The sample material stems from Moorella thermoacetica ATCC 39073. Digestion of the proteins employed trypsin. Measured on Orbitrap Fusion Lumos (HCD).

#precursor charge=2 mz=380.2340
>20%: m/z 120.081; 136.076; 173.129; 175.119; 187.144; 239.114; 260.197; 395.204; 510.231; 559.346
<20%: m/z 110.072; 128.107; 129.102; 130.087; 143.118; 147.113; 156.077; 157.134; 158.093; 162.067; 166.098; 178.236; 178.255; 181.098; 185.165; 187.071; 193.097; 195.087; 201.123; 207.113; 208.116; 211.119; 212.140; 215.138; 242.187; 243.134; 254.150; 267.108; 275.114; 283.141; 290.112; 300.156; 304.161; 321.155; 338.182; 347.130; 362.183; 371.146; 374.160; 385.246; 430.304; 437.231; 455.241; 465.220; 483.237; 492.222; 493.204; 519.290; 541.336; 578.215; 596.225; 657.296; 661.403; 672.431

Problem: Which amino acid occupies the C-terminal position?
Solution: K, lysine.

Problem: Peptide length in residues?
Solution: Residue count: 7.

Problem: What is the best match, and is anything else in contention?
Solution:
1. SLEGILK - 98%

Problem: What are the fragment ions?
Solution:
147.113  y1
260.197  y2
430.304  y4
559.346  y5
672.431  y6
201.123  b2
129.102  y1-H2O
130.087  y1-NH3
242.187  y2-H2O
541.336  y5-H2O
173.129  a2
300.156  internal-LEG